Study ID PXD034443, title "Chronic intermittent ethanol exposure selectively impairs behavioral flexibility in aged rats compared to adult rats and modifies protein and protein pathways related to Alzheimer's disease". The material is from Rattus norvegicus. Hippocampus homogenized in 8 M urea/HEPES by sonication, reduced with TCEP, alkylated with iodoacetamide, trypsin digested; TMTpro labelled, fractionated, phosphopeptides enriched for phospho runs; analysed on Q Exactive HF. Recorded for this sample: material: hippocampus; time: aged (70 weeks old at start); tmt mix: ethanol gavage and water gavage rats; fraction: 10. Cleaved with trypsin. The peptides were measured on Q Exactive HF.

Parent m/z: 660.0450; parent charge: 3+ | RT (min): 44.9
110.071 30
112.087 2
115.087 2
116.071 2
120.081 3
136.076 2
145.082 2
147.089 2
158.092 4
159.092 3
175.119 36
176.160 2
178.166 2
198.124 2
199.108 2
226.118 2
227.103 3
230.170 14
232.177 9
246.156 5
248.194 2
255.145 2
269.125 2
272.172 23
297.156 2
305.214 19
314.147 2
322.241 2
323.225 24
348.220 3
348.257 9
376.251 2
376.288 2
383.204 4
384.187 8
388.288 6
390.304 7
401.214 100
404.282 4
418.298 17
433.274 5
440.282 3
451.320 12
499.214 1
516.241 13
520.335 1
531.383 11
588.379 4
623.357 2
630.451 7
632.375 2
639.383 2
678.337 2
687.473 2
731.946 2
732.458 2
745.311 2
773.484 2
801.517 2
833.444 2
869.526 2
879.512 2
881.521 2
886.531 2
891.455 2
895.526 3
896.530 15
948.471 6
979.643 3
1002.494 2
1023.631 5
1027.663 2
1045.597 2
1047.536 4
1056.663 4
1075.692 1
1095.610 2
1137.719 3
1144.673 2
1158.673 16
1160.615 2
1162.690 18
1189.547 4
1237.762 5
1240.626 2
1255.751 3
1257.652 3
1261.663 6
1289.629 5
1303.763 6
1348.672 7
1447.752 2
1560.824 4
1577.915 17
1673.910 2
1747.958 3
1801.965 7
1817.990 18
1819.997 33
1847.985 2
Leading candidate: (tmtpro)-ILVGNK(tmtpro)NDDPER - 99%
Theoretical neutral mass: 1977.1140 Da
Precursor error: -0.4 ppm
Cleavages seen: 9 of 11
Protein: Ras-related protein Rab-35 (Rab35, Q5U316)
Residues: 116-127
Neutral mass: 1977.113 Da
Order taken from the database: N7-D8, P10-E11
Interpreted peaks:
- y1, 175.119
- y3, 401.214
- y4, 516.241
- y6, 745.311
- y9, 1348.672
- y10, 1447.752
- y11, 1560.824
- b1, 418.298
- b2, 531.383
- b3, 630.451
- b4, 687.473
- b5, 801.517
- b8(2+), 731.946
- b9, 1577.915
- y1-NH3, 158.092
- y3-H2O, 383.204
- y3-NH3, 384.187
- y4-NH3, 499.214
- a1, 390.304
- immonium R-NH3, 112.087
- intact tag, 305.214